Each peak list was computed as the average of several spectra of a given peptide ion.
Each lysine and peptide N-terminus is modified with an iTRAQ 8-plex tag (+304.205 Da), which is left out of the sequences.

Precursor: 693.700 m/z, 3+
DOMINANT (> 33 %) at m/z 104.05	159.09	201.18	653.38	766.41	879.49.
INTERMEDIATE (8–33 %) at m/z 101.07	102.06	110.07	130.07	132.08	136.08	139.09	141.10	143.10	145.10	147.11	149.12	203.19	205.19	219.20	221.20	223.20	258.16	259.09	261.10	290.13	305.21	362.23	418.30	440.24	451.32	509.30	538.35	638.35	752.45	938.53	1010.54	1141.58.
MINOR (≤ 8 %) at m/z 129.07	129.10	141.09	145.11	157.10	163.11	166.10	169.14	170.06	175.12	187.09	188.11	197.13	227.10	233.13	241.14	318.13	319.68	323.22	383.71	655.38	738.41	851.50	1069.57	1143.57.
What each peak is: 451.32 (y1 +K); 538.35 (y2 +S); 653.38 (y3 +D); 752.45 (y4 +V); 938.53 (y5 +W); 1069.57 (y6 +M); 362.23 (b1 +G); 509.30 (b2 +F); 638.35 (b3 +E); 766.41 (b4 +Q); 879.49 (b5 +L); 1010.54 (b6 +M); 1141.58 (b7 +M); 738.41 (a4); 851.50 (a5); 290.13 (int MW-CO); 318.13 (int MW); 101.07 (Imm-Q); 102.06 (Imm-E); 104.05 (Imm-M); 159.09 (Imm-W); 305.21 (cleaved tag)
Interpretation: GFEQLMMWVDSK
How sure: very strong
Molecular formula: C80[13C]14H147N21[15N]2O25S2
Backbone bonds with an ion: 11 of 11
Stretches of unproven order: none

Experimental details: Species: Escherichia coli. Tandem mass spectra were obtained by HCD.